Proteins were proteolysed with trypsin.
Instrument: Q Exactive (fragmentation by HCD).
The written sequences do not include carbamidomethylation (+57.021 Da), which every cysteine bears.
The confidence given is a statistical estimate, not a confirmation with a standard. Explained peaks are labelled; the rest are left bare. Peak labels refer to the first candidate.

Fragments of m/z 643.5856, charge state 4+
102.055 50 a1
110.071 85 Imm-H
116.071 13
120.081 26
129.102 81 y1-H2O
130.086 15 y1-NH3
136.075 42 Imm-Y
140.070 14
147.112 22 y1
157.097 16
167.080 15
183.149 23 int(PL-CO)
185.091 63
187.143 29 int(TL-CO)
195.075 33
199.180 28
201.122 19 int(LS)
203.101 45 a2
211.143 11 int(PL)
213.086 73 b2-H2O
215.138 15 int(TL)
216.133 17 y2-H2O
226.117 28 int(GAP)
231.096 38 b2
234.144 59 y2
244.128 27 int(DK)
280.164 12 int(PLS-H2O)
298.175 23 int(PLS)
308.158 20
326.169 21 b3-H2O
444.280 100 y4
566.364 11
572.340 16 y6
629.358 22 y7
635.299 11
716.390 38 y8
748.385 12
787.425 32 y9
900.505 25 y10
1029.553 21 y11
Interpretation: (+42.01)-STLIDKYDLSNLHEIASGGAPLSK (prob. 0.40)